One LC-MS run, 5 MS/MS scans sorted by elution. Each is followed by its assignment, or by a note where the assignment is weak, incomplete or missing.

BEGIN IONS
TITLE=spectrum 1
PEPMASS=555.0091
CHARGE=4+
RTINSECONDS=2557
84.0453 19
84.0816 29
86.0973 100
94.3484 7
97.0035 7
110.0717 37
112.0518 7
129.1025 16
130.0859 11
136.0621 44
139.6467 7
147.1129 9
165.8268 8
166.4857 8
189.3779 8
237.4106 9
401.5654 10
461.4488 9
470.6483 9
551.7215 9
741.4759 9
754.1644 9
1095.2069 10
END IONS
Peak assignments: y1 = 147.1129, y9++ = 551.7215, y1-H2O = 129.1025, y1-NH3 = 130.0859, imm. E-H2O = 84.0453, imm. K-NH3 = 84.0816, imm. L/I = 86.0973, imm. H = 110.0717
Candidate peptides:
1) KMYLIHDTLC[Carbamidomethyl]SSFENAC[Carbamidomethyl]K (60%)
2) something unlisted (40%)

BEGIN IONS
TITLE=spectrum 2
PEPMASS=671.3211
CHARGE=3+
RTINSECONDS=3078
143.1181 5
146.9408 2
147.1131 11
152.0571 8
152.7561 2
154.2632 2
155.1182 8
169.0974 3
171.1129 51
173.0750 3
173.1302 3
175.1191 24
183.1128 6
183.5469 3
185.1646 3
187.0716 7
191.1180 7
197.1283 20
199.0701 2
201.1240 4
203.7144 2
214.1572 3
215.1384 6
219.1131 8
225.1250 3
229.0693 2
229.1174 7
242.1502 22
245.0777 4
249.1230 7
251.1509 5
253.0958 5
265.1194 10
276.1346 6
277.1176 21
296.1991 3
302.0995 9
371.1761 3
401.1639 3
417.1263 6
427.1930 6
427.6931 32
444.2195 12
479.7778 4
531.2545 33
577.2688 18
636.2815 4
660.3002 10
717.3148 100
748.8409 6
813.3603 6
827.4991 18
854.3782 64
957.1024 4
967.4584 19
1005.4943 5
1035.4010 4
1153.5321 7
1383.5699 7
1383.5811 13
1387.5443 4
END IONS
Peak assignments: -
Candidate peptides: not identified

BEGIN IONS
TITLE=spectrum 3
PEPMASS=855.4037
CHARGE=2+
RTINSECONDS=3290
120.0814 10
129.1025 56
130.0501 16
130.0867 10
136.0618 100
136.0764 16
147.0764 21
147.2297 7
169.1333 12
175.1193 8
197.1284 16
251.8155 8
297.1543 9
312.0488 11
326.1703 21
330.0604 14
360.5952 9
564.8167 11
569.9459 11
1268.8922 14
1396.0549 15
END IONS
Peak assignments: -
Candidate peptides: unknown

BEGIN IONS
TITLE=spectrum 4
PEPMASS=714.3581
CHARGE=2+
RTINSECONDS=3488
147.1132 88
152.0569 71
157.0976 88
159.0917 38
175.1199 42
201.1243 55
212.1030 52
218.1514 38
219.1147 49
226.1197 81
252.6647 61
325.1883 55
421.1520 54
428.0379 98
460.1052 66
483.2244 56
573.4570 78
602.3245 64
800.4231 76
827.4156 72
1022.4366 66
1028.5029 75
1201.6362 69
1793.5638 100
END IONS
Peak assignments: -
Candidate peptides: no reliable match

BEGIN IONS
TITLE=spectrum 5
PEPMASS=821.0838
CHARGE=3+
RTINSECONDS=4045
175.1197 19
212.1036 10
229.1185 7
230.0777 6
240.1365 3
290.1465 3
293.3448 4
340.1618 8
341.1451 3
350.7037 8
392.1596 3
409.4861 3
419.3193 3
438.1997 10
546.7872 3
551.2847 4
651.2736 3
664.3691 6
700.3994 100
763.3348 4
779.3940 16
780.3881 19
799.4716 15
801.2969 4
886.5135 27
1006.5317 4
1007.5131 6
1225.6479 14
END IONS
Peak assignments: y1 = 175.1197, y2 = 290.1465, y6 = 700.3994, y6++ = 350.7037, y7 = 799.4716, y11 = 1225.6479, b2 = 230.0777, b7-NH3 = 763.3348, internal-NP = 212.1036, internal-DL = 229.1185, internal-PNQ = 340.1618, internal-PQD = 341.1451, internal-PPQD = 438.1997, internal-PPQDL = 551.2847, internal-PPQDLI = 664.3691
Candidate peptides:
1) DNPPQDLIDLNPNQSVPTLVDR selected as M+1 (90%)

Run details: Proteomics-type runs of Bacillus samples. Conditions of this sample: organism: Bacillus sp. For digestion, trypsin was used.